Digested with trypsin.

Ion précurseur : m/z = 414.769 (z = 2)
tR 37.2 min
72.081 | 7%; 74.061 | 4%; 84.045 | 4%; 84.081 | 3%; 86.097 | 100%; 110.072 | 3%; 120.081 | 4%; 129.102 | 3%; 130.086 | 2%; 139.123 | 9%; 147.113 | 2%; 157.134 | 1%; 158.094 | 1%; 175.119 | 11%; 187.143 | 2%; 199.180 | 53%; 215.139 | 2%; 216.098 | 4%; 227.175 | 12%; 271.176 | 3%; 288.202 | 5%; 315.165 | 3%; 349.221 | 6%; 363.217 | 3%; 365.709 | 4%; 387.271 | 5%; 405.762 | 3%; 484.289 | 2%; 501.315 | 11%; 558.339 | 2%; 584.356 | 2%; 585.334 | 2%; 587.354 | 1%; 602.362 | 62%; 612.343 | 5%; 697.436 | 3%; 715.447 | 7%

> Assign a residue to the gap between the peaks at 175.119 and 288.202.
Peak-to-peak difference 113.083; matches leucine or isoleucine (L/I), residue mass 113.084.

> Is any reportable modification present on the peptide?
No reportable modification.

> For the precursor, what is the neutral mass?
827.523 Da, where the mass equals 2 times (m/z − 1.00728).

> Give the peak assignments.
86.097 -> imm(L/I), 602.362 -> y5+, 199.180 -> a2+, 227.175 -> b2+, 501.315 -> y4+, 175.119 -> y1+, 715.447 -> y6+, 72.081 -> imm(V), 349.221 -> y6-H2O++, 387.271 -> y3+, 288.202 -> y2+, 216.098 -> internal TN, 74.061 -> imm(T), 315.165 -> internal TNV, 405.762 -> prec-H2O++, 697.436 -> y6-H2O+, 271.176 -> y2-NH3+, 215.139 -> internal LT, 584.356 -> y5-H2O+, 484.289 -> y4-NH3+, 187.143 -> internal LT-CO, 585.334 -> y5-NH3+, 158.094 -> y1-NH3+

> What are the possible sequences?
LLTNVLR
P(correct): 99%
Runners-up: none in contention

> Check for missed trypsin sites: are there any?
No, none.

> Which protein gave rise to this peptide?
Peroxin 8 (SMACR_00126, A0A8S8ZTS5), residues 6 to 12.

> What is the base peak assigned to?
At m/z 86.097: imm(L/I), corresponding to the immonium ion of leucine or isoleucine.